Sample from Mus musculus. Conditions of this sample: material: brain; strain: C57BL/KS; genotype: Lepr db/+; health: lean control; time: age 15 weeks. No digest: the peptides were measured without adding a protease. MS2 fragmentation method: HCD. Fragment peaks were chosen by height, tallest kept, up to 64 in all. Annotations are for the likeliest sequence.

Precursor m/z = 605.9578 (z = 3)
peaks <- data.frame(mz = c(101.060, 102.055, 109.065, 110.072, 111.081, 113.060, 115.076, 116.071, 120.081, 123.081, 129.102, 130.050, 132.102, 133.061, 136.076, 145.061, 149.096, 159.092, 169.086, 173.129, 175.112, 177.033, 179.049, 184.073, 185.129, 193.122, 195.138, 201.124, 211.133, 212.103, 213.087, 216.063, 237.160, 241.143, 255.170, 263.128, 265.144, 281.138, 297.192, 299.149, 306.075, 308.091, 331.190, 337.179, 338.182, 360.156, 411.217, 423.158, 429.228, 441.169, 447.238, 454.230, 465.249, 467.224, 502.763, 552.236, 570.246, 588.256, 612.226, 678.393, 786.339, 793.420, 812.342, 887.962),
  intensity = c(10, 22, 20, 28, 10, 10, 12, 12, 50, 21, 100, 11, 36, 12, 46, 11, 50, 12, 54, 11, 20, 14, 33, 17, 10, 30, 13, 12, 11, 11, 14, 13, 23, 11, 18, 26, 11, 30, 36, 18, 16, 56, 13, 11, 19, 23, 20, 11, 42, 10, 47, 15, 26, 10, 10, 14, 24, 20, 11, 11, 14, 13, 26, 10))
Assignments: 102.055 immonium E, 110.072 immonium H, 132.102 y(1), 136.076 immonium Y, 173.129 a(2), 201.124 b(2), 331.190 y(5)-17(2+), 338.182 b(3), 467.224 b(4), 502.763 y(8)(2+), 678.393 y(5), 786.339 b(13)(2+), 793.420 y(6), 812.342 b(7)
Best match: SIHETEDPNDNRYLL
Assignment confidence: 99%
Competing matches: nothing close
Chemical formula: C77H118N22O29
Monoisotopic mass: 1814.8435 Da
Precursor error: +4.4 ppm
Cleavages seen: 8 of 14
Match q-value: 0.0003
Neutral mass: 1814.852 Da
Order taken from the database: S1-I2, T5-D7, P8-N9, N11-Y13